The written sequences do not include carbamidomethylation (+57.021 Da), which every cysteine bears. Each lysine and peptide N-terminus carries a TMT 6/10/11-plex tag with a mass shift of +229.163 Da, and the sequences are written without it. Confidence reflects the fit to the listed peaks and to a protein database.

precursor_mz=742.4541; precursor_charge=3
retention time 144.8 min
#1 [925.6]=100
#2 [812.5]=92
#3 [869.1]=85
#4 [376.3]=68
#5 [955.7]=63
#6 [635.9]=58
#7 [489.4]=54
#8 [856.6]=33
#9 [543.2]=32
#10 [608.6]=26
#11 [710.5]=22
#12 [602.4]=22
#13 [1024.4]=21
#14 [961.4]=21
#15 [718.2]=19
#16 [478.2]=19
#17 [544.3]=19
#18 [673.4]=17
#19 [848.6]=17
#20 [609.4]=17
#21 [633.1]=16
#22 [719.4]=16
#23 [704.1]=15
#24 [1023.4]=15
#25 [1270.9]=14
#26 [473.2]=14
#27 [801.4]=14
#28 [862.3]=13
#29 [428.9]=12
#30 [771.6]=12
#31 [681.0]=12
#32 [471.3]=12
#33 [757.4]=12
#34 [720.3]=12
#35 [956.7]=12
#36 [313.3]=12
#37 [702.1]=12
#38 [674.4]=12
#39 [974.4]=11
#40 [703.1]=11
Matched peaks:
925.6 → b16++
812.5 → b14++
869.1 → b15++
376.3 → y1
955.7 → b8
635.9 → y9++
489.4 → y2
856.6 → b7
602.4 → y3
961.4 → y6
478.2 → b8++
673.4 → y4
633.1 → b11++
704.1 → b12-H2O++
1270.9 → y9
801.4 → y5
428.9 → b7++
471.3 → y2-H2O
757.4 → b6
956.7 → b8 M+1
Match: QTVAAGVVPVLCQALLK
P(correct): 99%
Modifications: only the fixed ones
Chemical formula: C95[13C]8H179N23[15N]2O26S
Theoretical neutral mass: 2224.3383 Da
Share of listed intensity explained: 70%
Backbone bonds with an ion: 9 of 16
Protein: Ankyrin repeat protein (PAPYR_10248, A0ABQ8U6B9)
Location: 671-687
Organism: Paratrimastix pyriformis

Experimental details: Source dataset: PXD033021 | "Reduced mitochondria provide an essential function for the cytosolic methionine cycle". Origin (species): Paratrimastix pyriformis. Conditions of this sample: material: cells; tmt channels: differential centrifugation subcellular fractions (LOPIT). Protease used: trypsin. Tandem mass spectra were obtained on Orbitrap Fusion by means of CID fragmentation. Fragment m/z values are accurate only to about 0.5.